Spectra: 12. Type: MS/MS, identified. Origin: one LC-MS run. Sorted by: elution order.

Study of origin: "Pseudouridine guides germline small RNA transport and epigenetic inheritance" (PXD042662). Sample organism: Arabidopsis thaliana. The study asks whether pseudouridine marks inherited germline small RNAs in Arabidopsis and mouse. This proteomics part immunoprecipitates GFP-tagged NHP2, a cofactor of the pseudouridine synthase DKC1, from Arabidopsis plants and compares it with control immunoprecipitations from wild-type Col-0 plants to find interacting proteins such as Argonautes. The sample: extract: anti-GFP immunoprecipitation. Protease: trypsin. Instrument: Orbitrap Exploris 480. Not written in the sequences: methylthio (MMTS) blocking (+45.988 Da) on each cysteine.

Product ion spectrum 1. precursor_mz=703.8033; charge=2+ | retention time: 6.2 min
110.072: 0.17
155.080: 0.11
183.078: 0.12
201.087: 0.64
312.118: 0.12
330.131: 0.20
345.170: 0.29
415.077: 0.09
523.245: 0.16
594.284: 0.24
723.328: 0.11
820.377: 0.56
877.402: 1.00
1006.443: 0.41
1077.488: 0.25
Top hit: AEEAEGPEASSSSR
Assignment confidence: confident, 99%
Ions assigned: {"155.080": "internal GP", "183.078": "b(2)-H2O", "201.087": "b(2)", "312.118": "b(3)-H2O", "330.131": "b(3)", "523.245": "y(5)", "594.284": "y(6)", "723.328": "y(7)", "820.377": "y(8)", "877.402": "y(9)", "1006.443": "y(10)", "1077.488": "y(11)"}

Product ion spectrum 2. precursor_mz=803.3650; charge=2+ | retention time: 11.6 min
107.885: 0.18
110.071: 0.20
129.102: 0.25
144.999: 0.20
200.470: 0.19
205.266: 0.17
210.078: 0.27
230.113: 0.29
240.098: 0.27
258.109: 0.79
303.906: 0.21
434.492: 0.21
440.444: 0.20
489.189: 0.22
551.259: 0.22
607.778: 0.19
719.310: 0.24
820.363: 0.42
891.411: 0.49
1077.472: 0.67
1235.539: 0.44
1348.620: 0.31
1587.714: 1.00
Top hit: QEIGTGEATEQEEGK
Assignment confidence: fairly confident, 90%
Ions assigned: {"129.102": "y(1)-H2O", "230.113": "a(2)", "240.098": "b(2)-H2O", "258.109": "b(2)", "719.310": "y(6)", "820.363": "y(7)", "891.411": "y(8)", "1077.472": "y(10)", "1235.539": "y(12)", "1348.620": "y(13)"}

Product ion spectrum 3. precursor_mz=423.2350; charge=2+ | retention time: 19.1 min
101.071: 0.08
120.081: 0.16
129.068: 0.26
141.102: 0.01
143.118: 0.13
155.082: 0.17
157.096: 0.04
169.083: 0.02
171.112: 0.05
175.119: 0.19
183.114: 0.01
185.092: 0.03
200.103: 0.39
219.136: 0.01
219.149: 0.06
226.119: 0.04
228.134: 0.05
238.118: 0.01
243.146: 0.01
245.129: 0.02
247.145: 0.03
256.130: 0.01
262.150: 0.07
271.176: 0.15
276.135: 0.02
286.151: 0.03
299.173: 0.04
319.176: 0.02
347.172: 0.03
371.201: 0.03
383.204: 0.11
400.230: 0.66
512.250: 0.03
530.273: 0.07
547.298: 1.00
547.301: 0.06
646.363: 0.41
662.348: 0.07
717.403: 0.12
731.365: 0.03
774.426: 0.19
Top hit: AGAVFPQR
Assignment confidence: confident, 99%
Ions assigned: {"101.071": "a(2)", "120.081": "imm F", "129.068": "b(2)", "143.118": "internal AV-CO", "171.112": "internal AV", "175.119": "y(1)", "200.103": "b(3)", "219.149": "internal VF-CO", "226.119": "internal PQ", "228.134": "internal GAV", "245.129": "internal FP", "247.145": "internal VF", "271.176": "a(4)", "286.151": "y(2)-NH3", "299.173": "b(4)", "383.204": "y(3)-NH3", "400.230": "y(3)", "530.273": "y(4)-NH3", "547.298": "y(4)", "646.363": "y(5)", "717.403": "y(6)", "774.426": "y(7)"}

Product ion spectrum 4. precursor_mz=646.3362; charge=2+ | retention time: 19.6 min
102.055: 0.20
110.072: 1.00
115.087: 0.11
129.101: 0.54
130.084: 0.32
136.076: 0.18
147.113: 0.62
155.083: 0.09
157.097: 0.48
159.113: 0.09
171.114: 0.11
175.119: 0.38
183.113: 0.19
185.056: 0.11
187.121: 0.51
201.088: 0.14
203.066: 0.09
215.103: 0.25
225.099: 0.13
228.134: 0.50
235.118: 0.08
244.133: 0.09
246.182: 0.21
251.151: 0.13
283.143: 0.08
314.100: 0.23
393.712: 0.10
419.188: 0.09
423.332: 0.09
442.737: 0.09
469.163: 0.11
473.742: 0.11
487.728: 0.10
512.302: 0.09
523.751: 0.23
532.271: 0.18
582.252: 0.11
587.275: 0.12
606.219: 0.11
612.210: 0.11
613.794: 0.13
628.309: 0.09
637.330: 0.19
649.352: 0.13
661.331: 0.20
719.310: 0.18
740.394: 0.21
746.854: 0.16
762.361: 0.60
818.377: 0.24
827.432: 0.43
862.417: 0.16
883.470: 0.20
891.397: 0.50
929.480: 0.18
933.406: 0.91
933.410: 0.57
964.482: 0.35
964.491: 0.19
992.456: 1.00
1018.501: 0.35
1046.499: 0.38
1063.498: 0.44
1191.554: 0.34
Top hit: DVLHSHEDIVK
Assignment confidence: confident, 99%
Ions assigned: {"102.055": "imm E", "110.072": "imm H", "129.101": "y(1)-H2O", "130.084": "y(1)-NH3", "147.113": "y(1)", "215.103": "b(2)", "246.182": "y(2)", "473.742": "y(8)-H2O²⁺", "523.751": "b(9)²⁺", "637.330": "prec-H2O²⁺", "740.394": "y(6)", "818.377": "b(7)", "827.432": "y(7)", "933.406": "b(8)", "964.482": "y(8)", "1018.501": "a(9)", "1046.499": "b(9)"}
Looks chimeric with: VGAATETELEDR (2+, m/z 645.81): b(2) 157.097, y(1) 175.119, b(3) 228.134, y(3) 419.188, y(4) 532.271, y(6) 762.361, y(8) 992.456, y(9) 1063.498, y(11) 1191.554

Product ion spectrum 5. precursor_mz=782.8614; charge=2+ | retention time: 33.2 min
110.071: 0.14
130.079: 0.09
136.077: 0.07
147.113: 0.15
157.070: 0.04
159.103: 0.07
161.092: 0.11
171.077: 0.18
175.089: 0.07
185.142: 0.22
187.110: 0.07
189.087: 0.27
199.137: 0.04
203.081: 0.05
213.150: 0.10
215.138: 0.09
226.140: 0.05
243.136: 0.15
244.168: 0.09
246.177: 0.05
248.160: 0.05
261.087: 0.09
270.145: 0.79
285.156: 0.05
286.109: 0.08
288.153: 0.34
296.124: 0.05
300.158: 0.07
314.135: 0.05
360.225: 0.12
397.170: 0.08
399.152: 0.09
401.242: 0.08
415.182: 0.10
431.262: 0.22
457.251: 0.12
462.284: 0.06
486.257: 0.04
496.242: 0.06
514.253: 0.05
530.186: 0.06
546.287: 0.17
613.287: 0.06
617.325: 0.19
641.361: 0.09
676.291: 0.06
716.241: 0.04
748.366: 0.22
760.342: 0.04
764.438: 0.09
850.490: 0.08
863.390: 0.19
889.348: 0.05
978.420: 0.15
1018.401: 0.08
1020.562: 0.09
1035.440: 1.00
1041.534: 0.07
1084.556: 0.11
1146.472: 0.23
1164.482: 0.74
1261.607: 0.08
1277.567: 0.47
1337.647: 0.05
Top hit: TSVLEGDDMADANVK
Assignment confidence: confident, 99%
Ions assigned: {"147.113": "y(1)", "161.092": "a(2)", "171.077": "b(2)-H2O", "189.087": "b(2)", "270.145": "b(3)-H2O", "285.156": "internal ANV", "288.153": "b(3)", "300.158": "internal LEG", "360.225": "y(3)", "401.242": "b(4)", "415.182": "internal LEGD", "431.262": "y(4)", "546.287": "y(5)", "617.325": "y(6)", "748.366": "y(7)", "863.390": "y(8)", "978.420": "y(9)", "1035.440": "y(10)", "1146.472": "y(11)-H2O", "1164.482": "y(11)", "1277.567": "y(12)"}

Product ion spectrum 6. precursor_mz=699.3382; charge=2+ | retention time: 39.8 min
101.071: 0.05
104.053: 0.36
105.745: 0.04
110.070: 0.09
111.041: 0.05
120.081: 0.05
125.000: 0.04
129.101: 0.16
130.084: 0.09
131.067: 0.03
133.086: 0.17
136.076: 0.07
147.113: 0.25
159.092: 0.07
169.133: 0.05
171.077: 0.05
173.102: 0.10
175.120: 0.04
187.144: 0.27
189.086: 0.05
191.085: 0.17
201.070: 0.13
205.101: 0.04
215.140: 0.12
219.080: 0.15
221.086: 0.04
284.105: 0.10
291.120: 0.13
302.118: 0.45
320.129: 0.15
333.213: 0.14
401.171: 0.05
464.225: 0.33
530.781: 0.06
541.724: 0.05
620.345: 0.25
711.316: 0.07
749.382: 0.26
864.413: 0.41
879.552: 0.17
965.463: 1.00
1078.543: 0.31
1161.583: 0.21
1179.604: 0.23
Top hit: MSTLTDEGVMSVK
Assignment confidence: confident, 99%
Ions assigned: {"104.053": "imm M", "129.101": "y(1)-H2O", "130.084": "y(1)-NH3", "147.113": "y(1)", "171.077": "internal ST-H2O", "187.144": "internal TL-CO", "189.086": "internal ST", "191.085": "a(2)", "201.070": "b(2)-H2O", "215.140": "internal TL", "219.080": "b(2)", "302.118": "b(3)-H2O", "320.129": "b(3)", "333.213": "y(3)", "401.171": "internal DEGV", "620.345": "y(6)", "749.382": "y(7)", "864.413": "y(8)", "965.463": "y(9)", "1078.543": "y(10)", "1161.583": "y(11)-H2O", "1179.604": "y(11)"}

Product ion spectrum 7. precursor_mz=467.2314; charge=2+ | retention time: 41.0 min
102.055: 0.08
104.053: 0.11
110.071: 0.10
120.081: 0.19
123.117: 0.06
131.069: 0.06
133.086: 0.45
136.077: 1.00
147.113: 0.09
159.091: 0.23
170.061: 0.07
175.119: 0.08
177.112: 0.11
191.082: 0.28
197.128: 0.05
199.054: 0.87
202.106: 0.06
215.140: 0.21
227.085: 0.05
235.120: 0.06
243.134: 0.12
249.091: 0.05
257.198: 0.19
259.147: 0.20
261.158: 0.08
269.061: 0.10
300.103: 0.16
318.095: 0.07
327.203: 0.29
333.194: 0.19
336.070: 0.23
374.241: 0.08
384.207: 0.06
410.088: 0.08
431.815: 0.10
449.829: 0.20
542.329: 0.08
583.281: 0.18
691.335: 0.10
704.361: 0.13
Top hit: LECPAINK
Assignment confidence: fairly confident, 90%
Ions assigned: {"102.055": "imm E", "147.113": "y(1)", "215.140": "a(2)", "243.134": "b(2)", "261.158": "y(2)", "374.241": "y(3)", "542.329": "y(5)", "691.335": "y(6)"}

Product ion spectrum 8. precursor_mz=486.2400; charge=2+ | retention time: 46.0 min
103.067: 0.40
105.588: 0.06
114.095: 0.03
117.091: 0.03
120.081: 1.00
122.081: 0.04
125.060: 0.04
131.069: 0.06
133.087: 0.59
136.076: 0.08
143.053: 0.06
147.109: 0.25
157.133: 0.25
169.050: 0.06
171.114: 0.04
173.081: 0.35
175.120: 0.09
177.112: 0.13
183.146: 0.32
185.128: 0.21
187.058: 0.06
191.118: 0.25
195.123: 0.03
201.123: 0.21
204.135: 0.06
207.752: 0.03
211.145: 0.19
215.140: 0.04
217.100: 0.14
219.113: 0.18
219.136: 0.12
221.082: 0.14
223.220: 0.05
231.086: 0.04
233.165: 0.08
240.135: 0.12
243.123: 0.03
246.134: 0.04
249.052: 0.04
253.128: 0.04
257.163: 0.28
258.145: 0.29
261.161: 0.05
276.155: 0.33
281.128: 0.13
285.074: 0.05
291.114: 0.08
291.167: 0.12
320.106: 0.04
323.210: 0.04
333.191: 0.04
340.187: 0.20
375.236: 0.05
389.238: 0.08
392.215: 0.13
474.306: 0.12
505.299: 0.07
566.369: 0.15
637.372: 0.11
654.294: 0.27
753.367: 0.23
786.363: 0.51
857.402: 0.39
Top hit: FAVCLTSGK
Assignment confidence: confident, 99%
Ions assigned: {"120.081": "imm F", "191.118": "a(2)", "204.135": "y(2)", "219.113": "b(2)", "291.167": "y(3)", "392.215": "y(4)", "505.299": "y(5)", "654.294": "y(6)", "753.367": "y(7)"}

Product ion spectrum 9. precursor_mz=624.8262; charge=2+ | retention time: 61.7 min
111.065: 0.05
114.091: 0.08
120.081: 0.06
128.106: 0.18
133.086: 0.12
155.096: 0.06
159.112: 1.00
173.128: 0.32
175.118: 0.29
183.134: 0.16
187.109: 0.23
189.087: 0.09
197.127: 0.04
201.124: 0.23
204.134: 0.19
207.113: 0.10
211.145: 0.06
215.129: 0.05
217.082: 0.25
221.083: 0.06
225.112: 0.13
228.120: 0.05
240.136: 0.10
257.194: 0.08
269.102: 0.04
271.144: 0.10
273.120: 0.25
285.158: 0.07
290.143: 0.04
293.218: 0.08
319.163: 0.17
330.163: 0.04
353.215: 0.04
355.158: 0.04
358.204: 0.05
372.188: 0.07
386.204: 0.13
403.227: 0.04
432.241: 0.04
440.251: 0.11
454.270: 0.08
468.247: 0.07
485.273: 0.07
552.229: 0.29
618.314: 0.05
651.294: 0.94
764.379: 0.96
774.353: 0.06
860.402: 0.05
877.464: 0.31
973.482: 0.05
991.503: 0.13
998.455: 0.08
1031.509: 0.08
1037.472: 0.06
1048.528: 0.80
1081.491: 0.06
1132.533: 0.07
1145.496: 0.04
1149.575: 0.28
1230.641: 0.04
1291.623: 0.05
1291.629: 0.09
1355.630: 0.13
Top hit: VTGNLIVCIDR
Assignment confidence: confident, 99%
Ions assigned: {"173.128": "a(2)", "175.118": "y(1)", "201.124": "b(2)", "240.136": "b(3)-H2O", "273.120": "y(2)-NH3", "285.158": "internal GNL", "290.143": "y(2)", "355.158": "b(4)-NH3", "372.188": "b(4)", "386.204": "y(3)-NH3", "403.227": "y(3)", "468.247": "b(5)-NH3", "485.273": "b(5)", "552.229": "y(4)", "651.294": "y(5)", "764.379": "y(6)", "877.464": "y(7)", "991.503": "y(8)", "1031.509": "y(9)-NH3", "1048.528": "y(9)", "1149.575": "y(10)"}

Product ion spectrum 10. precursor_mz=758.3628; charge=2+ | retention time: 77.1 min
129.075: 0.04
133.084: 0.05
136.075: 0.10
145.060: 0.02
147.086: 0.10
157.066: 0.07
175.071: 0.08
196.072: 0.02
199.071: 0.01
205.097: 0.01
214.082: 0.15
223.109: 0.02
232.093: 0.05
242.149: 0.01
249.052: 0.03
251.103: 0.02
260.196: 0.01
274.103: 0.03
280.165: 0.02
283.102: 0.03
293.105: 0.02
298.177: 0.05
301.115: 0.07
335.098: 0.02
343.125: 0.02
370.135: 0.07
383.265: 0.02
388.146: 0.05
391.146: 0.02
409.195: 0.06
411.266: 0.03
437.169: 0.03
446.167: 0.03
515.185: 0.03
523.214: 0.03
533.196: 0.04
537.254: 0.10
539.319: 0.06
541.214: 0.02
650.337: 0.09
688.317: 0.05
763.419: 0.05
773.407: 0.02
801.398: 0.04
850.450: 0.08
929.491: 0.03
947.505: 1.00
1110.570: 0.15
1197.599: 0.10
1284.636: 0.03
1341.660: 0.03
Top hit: SSGSSYPSLLQCLK
Assignment confidence: confident, 99%
Ions assigned: {"136.075": "imm Y", "145.060": "internal SG", "175.071": "b(2)", "214.082": "b(3)-H2O", "223.109": "internal SY-CO", "232.093": "b(3)", "242.149": "internal LQ", "251.103": "internal SY", "260.196": "y(2)", "280.165": "internal PSL-H2O", "298.177": "internal PSL", "301.115": "b(4)-H2O", "388.146": "b(5)-H2O", "391.146": "internal LQC", "409.195": "y(3)", "537.254": "y(4)", "539.319": "internal PSLLQ", "650.337": "y(5)", "688.317": "internal PSLLQC", "763.419": "y(6)", "850.450": "y(7)", "929.491": "y(8)-H2O", "947.505": "y(8)", "1110.570": "y(9)", "1197.599": "y(10)", "1284.636": "y(11)", "1341.660": "y(12)"}

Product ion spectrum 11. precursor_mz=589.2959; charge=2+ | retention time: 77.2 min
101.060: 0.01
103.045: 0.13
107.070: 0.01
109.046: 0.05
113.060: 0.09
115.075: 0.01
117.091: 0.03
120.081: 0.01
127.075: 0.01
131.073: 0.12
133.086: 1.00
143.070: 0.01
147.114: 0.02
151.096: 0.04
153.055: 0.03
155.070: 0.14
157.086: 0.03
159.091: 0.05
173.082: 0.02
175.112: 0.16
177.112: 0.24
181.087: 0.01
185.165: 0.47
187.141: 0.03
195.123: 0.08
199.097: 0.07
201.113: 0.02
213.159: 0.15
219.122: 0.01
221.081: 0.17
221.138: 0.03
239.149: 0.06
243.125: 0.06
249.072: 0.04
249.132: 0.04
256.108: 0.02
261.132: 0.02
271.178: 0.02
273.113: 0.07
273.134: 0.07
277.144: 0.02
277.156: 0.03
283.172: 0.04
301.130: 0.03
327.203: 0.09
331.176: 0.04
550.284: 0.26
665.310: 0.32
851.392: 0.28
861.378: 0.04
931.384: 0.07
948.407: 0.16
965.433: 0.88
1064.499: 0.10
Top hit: LVNWDCILR
Assignment confidence: confident, 99%
Ions assigned: {"159.091": "imm W", "185.165": "a(2)", "213.159": "b(2)", "271.178": "y(2)-NH3", "273.134": "internal NW-CO", "301.130": "internal NW", "327.203": "b(3)", "550.284": "y(4)", "665.310": "y(5)", "851.392": "y(6)", "948.407": "y(7)-NH3", "965.433": "y(7)", "1064.499": "y(8)"}

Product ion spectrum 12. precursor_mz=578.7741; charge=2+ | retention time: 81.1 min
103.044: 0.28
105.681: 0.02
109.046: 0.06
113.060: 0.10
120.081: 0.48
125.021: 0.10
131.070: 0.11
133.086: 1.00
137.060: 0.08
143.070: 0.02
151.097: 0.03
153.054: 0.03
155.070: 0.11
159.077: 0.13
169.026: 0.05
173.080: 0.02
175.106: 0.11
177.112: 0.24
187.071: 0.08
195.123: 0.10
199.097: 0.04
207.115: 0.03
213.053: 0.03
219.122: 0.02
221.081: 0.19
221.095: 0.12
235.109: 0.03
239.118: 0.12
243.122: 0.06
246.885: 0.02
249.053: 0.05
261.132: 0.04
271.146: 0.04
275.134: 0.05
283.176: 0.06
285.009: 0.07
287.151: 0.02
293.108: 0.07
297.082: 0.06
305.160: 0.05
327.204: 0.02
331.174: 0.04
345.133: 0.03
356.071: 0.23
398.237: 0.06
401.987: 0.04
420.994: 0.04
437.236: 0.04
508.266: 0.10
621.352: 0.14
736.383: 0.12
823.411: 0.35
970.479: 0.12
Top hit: DAFSDIWFR
Assignment confidence: confident, 99%
Ions assigned: {"120.081": "imm F", "159.077": "a(2)", "187.071": "b(2)", "305.160": "y(2)-NH3", "508.266": "y(3)", "621.352": "y(4)", "736.383": "y(5)", "823.411": "y(6)", "970.479": "y(7)"}